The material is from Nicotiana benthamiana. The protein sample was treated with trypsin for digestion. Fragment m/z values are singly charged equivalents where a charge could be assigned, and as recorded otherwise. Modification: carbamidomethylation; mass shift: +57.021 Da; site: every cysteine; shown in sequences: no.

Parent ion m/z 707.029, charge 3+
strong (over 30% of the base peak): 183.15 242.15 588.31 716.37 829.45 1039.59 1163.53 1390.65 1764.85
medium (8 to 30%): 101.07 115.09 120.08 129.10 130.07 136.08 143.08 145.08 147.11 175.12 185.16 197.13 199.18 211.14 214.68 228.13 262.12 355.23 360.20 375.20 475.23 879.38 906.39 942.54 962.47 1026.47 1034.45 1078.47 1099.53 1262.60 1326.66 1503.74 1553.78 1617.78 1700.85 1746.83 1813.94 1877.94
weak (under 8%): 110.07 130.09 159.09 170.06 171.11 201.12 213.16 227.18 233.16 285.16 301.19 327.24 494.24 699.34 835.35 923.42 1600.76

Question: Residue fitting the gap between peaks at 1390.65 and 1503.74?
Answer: A gap of 113.09 fits leucine or isoleucine (L/I), residue mass 113.08.

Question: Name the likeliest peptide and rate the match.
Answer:
1. AAVLFNLGAVHSQM[Oxidation]GLGFDR (0.99)

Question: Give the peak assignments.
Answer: imm Q = 101.07 | imm H = 110.07 | a2 = 115.09 | imm F = 120.08 | b2 = 143.08 | y1 = 175.12 | int. GAV = 228.13 | b3 = 242.15 | int. NLG = 285.16 | a4 = 327.24 | b4 = 355.23 | int. LFN = 375.20 | y4 = 494.24 | y9-CH4SO = 962.47 | y9 = 1026.47 | y10-CH4SO = 1099.53 | y10 = 1163.53 | y11 = 1262.60 | y13-CH4SO = 1326.66 | y13 = 1390.65 | y14 = 1503.74 | y15-CH4SO = 1553.78 | y15-NH3 = 1600.76 | y15 = 1617.78 | y16-CH4SO = 1700.85 | y16-H2O = 1746.83 | y16 = 1764.85 | y17-CH4SO = 1813.94 | y17 = 1877.94

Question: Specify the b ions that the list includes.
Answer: b2, b3 and b4.